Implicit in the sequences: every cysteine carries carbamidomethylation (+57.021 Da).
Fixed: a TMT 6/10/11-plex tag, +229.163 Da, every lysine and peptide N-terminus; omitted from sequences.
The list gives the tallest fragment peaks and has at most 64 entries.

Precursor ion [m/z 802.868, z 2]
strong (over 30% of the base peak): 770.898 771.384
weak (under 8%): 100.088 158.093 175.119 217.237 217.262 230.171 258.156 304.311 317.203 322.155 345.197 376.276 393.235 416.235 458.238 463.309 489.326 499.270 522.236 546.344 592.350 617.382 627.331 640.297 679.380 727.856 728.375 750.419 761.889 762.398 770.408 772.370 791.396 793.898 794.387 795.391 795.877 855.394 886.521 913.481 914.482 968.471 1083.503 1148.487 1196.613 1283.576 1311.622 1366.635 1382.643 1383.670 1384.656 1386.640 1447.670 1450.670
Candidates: {"YCSSQIDAEM[+15.9949]R": "probable"}
PTMs: oxidation on M10 | Calculated mass: 1603.7173 Da | Bonds covered: 7 of 10 | From protein: Vitamin D-binding protein (Gc, P04276) | Position in protein: 461-471 | Species: Rattus norvegicus | Precursor neutral mass: 1603.721 Da | Order taken from the database: C2-S3, S4-Q5, A8-E9
Peaks accounted for: 230.17: whole tag, 1083.50: b_7, 458.24: y_4-CH4SO, 258.16: y_2-CH4SO, 393.24: b_1, 522.24: y_4, 1283.58: b_9, 175.12: y_1, 322.16: y_2, 855.39: b_5, 968.47: b_6, 158.09: y_1-NH3, 640.30: b_3

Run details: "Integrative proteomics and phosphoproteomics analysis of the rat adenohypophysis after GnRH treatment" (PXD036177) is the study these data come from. Sample source (organism): Rattus norvegicus. Sample conditions: material: adenohypophysis; multiplexed conditions: negative control and GnRH (gonadorelin) treated. The enzyme used for digestion was trypsin. These are HCD spectra acquired on Q Exactive HF.